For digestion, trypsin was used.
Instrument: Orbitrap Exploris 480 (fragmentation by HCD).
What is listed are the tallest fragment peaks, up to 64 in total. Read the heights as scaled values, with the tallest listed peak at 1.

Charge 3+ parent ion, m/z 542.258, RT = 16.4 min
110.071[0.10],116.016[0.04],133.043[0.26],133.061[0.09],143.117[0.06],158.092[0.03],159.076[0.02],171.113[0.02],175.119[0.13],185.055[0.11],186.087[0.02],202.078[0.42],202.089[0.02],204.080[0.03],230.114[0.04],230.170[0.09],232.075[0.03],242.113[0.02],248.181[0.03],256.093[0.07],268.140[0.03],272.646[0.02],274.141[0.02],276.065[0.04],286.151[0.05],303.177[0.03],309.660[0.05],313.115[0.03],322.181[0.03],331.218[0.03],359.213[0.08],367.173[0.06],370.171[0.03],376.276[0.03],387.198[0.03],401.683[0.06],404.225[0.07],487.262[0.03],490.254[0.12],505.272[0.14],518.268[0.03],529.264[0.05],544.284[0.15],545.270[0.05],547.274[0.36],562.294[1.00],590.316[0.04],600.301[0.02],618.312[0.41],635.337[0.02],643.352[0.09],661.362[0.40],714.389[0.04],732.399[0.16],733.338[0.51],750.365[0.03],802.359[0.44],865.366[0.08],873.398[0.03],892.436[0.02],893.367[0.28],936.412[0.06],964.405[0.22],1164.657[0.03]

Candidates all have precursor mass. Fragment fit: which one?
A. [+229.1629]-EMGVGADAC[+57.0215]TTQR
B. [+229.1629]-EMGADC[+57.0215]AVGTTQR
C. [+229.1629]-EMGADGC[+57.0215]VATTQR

Select B ([+229.1629]-EMGADC[+57.0215]AVGTTQR).

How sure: 99%
Peak annotations: 175.119 [y1]; 303.177 [y2]; 404.225 [y3]; 505.272 [y4]; 562.294 [y5]; 661.362 [y6]; 732.399 [y7]; 892.436 [y8]; 359.213 [b1]; 490.254 [b2]; 547.274 [b3]; 618.312 [b4]; 733.338 [b5]; 893.367 [b6]; 964.405 [b7]; 158.092 [y1-NH3]; 286.151 [y2-NH3]; 387.198 [y3-NH3]; 487.262 [y4-H2O]; 544.284 [y5-H2O]; 545.270 [y5-NH3]; 272.646 [y5-H2O++]; 643.352 [y6-H2O]; 322.181 [y6-H2O++]; 714.389 [y7-H2O]; 529.264 [b3-H2O]; 600.301 [b4-H2O]; 331.218 [a1]; 590.316 [a4]; 936.412 [a7]; 143.117 [internal-AV-CO]; 159.076 [internal-GT]; 171.113 [internal-AV]; 204.080 [internal-C[+57.0215]A-CO]; 230.114 [internal-TQ]; 232.075 [internal-C[+57.0215]A]; 276.065 [internal-DC[+57.0215]]; 133.043 [imm(C(cam))]; 230.170 [tag ion]